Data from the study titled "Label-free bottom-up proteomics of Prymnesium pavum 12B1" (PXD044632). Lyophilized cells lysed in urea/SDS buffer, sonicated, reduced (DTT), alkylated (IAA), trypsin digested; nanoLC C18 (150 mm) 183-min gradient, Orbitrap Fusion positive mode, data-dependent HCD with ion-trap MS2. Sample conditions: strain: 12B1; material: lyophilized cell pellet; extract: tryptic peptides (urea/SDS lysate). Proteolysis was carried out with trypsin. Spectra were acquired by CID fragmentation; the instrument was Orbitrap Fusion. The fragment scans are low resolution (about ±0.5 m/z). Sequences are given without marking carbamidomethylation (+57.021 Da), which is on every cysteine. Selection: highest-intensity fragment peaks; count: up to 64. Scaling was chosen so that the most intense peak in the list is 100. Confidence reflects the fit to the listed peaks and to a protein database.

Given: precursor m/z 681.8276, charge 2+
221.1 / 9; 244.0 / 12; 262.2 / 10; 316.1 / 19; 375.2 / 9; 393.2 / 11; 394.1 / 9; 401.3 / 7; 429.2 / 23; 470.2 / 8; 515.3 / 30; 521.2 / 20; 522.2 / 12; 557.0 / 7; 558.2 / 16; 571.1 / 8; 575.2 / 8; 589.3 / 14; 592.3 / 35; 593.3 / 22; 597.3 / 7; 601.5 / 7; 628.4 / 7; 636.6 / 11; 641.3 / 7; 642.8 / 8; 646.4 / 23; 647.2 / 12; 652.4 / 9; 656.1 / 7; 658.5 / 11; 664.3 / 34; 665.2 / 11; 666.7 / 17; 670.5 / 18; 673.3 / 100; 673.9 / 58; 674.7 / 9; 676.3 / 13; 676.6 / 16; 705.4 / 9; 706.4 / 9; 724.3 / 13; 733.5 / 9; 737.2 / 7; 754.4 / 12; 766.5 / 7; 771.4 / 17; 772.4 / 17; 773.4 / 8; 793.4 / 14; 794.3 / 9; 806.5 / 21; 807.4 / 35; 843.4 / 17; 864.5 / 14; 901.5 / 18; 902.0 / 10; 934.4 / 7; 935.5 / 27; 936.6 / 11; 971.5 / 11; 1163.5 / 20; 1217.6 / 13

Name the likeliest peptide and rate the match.
  AEDLQTLAQMDK (confident)

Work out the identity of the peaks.
y2 (262.2); b3 (316.1); y3-H2O (375.2); y3 (393.2); a4 (401.3); b4 (429.2); y4 (521.2); y5-NH3 (575.2); y5 (592.3); b6-NH3 (641.3); y11 2+ (646.4); precursor-H2O 2+ (673.3); y6 (705.4); b7-NH3 (754.4); b7 (771.4); y7 (806.5); y8 (934.4)

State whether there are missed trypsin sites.
The peptide contains none.

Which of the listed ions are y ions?
y2, y3, y4, y5, y6, y7, y8 and y11.

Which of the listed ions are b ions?
b3, b4 and b7.